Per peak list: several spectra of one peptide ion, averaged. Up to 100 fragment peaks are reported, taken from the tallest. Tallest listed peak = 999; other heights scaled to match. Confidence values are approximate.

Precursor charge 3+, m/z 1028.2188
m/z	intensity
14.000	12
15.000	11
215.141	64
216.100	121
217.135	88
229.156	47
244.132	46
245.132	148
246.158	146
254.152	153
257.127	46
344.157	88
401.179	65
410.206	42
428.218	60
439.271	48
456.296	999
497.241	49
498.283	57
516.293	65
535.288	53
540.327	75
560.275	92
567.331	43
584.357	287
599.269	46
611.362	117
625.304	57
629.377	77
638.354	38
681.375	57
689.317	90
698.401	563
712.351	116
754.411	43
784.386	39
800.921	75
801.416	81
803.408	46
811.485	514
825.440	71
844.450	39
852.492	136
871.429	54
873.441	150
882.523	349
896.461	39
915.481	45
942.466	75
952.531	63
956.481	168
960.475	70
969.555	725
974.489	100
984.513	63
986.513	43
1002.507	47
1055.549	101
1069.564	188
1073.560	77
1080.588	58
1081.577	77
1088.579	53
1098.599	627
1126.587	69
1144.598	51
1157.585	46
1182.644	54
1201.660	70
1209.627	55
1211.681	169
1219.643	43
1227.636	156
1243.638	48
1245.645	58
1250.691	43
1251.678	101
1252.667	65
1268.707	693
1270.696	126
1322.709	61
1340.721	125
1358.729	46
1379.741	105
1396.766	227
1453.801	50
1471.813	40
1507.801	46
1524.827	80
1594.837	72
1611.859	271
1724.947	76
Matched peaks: 246.158 (y2+ +AR); 456.296 (y4+ +PL); 584.357 (y5+ +Q); 698.401 (y6+ +N); 811.485 (y7+ +L); 882.523 (y8+ +A); 969.555 (y9+ +S); 1098.599 (y10+ +E); 1211.681 (y11+ +L); 1268.707 (y12+ +G); 1396.766 (y13+ +Q); 1524.827 (y14+ +Q); 1611.859 (y15+ +S); 1724.947 (y16+ +I); 629.377 (b6+); 960.475 (b9+ +SDE); 1073.560 (b10+ +L); 1144.598 (b11+ +A); 1245.645 (b12+ +T); 1358.729 (b13+ +L); 1471.813 (b14+ +I); 439.271 (y4-NH3+); 567.331 (y5-NH3+); 681.375 (y6-NH3+); 952.531 (y9-NH3+); 1080.588 (y10-H2O+); 1081.577 (y10-NH3+); 1250.691 (y12-H2O+); 1251.678 (y12-NH3+); 1379.741 (y13-NH3+); 1507.801 (y14-NH3+); 1594.837 (y15-NH3+); 254.152 (b3-H2O+); 611.362 (b6-H2O+); 942.466 (b9-H2O+); 1055.549 (b10-H2O+); 1340.721 (b13-H2O+); 1453.801 (b14-H2O+); 215.141 (TL internal); 216.100 (SQ internal); 217.135 (PF-CO internal); 245.132 (PF internal); 257.127 (QQ internal); 344.157 (SQQ internal); 401.179 (SQQG internal); 428.218 (QGLE internal); 560.275 (PFISD internal); 689.317 (PFISDE internal); 1252.667 (y12-NH3+ M+1)
Best hit: ASLPFISDELATLISQQGLESALNQPLAR
Probability correct: 99%
Mods: none | Molecular formula: C136H224N36O45 | Theoretical neutral mass: 3081.6346 Da | Order not fixed by the main ion series: A1-I6, S7-E9, P26-L27, A28-R29

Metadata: Organism of origin: Escherichia coli. Fragmentation: HCD.